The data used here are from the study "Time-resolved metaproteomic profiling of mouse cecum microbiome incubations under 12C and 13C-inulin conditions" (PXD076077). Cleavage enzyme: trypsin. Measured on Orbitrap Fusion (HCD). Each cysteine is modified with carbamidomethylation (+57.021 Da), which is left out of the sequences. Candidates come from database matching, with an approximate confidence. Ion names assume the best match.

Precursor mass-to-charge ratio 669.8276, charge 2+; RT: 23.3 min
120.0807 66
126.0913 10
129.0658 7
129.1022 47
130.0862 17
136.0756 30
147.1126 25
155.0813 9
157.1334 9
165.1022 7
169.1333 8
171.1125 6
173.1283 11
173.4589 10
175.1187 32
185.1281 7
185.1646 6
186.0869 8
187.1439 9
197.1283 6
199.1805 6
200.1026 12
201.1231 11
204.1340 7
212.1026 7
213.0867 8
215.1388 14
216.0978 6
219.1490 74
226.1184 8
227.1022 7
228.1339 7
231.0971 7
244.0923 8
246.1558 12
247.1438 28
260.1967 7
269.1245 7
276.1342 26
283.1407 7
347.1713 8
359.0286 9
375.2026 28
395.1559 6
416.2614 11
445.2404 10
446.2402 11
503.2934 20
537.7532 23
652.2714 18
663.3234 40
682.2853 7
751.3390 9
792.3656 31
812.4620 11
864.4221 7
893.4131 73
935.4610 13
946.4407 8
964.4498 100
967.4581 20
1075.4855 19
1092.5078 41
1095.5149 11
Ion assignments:
y(1) +R 175.1187
y(2) +A 246.1558
y(4) +GL 416.2614
y(5) +S 503.2934
y(6) +C 663.3234
y(7) +E 792.3656
y(8) +T 893.4131
y(9) +A 964.4498
y(10) +Q 1092.5078
b(2) +VF 247.1438
b(3) +Q 375.2026
b(4) +A 446.2402
y(9)-18 946.4407
y(10)-18(2+) 537.7532
b(10)-18 1075.4855
a(2) 219.1490
int. LA-28 157.1334
int. GL 171.1125
int. LA 185.1281
int. QA 200.1026
int. TE-18 213.0867
int. TE 231.0971
int. FQ 276.1342
int. FQA 347.1713
imm F 120.0807
Candidates, best first:
1. VFQATECSGLAR | high
Chemical formula: C56H91N17O19S
Cleavages seen: 9 of 11
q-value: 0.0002
Order not shown by the fragments: V1-F2, G9-L10